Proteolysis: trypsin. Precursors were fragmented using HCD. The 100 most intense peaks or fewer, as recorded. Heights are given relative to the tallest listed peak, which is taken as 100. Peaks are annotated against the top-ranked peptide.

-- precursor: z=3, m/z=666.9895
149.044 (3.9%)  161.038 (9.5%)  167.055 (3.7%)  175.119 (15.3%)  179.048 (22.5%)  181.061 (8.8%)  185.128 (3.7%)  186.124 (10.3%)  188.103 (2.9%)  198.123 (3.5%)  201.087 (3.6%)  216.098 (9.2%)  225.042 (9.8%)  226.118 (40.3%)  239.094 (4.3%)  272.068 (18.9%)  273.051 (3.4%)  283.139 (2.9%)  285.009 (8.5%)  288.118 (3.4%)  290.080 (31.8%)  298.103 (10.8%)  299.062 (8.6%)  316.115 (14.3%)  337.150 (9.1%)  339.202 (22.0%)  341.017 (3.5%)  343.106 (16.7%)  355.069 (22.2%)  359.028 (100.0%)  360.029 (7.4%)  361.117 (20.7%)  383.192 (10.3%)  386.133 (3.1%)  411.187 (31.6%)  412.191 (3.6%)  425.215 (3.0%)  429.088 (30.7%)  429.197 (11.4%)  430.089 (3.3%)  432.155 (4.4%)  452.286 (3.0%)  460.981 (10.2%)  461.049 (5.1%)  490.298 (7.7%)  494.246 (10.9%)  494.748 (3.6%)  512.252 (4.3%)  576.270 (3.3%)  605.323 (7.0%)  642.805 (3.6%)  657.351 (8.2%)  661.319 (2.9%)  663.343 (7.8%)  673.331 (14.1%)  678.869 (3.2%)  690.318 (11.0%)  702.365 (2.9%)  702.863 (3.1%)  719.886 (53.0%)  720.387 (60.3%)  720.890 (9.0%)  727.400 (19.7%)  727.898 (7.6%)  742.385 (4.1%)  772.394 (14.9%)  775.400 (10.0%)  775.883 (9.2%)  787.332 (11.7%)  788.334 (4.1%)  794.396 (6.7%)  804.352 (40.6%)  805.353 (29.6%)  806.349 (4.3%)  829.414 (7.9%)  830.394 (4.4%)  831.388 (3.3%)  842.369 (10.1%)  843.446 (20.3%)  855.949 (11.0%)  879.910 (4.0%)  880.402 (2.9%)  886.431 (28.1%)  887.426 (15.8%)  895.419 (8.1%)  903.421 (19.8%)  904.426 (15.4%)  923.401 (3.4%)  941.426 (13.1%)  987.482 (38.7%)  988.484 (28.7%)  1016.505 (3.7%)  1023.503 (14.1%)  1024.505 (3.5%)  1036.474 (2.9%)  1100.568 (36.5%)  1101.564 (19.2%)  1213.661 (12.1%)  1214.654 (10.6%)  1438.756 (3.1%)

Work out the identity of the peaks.
175.119 y1 | 186.124 y3-H2O 2+ | 272.068 b2-H2O | 273.051 b2-NH3 | 290.080 b2 | 339.202 PQI internal | 343.106 b3-H2O | 361.117 b3 | 432.155 b4 | 452.286 PQII internal | 490.298 y4 | 494.246 y9 2+ | 494.748 y9 2+ isotope | 605.323 y5 | 661.319 parent-NH3 3+ | 719.886 y13 2+ | 720.387 y13 2+ isotope | 720.890 y13 2+ 2nd isotope | 742.385 y6 | 775.400 y14-H2O 2+ | 775.883 y14-NH3 2+ | 829.414 y7 | 886.431 y8 | 987.482 y9 | 988.484 y9 isotope | 1100.568 y10 | 1101.564 y10 isotope | 1213.661 y11 | 1438.756 y13

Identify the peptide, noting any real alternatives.
C(cam)Q(deam)AAEPQIITGSHDTTIR
How sure: secure, 99%

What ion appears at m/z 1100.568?
m/z 1100.568 corresponds to y10, i.e. the last 10 residues (ITGSHDTTIR), charge 1+.

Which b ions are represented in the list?
b2, b3 and b4.